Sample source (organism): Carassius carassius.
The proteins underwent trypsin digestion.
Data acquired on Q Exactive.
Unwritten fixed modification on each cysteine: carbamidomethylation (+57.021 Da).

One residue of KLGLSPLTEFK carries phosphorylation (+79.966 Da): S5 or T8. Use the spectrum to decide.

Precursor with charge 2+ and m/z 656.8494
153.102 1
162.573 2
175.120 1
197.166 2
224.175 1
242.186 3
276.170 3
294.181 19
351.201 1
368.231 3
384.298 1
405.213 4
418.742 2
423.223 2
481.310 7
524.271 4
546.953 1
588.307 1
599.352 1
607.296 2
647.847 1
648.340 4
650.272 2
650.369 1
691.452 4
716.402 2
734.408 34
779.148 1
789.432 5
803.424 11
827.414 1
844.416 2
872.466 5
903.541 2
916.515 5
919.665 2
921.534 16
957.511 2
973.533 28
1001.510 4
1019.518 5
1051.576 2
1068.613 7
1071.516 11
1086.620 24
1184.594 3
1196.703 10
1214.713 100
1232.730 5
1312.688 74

The answer is S5, corresponding to KLGLS[+79.9663]PLTEFK. The ions y4 at 524.271, y6 at 734.408 and b7 at 789.432 fit S5 and not T8.

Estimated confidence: 99%
Fragment annotation:
294.18  y2
423.22  y3
524.27  y4
734.41  y6
1071.52  y9
1184.59  y10
242.19  b2
789.43  b7
1019.52  b9
276.17  y2-H2O
405.21  y3-H2O
716.40  y6-H2O
803.42  y7-H3PO4
916.52  y8-H3PO4
973.53  y9-H3PO4
1086.62  y10-H3PO4
224.18  b2-H2O
481.31  b5-H3PO4
691.45  b7-H3PO4
872.47  b8-H2O
921.53  b9-H3PO4
1001.51  b9-H2O
1068.61  b10-H3PO4
647.85  precursor-H2O²⁺
648.34  precursor-NH3²⁺
1312.69  precursor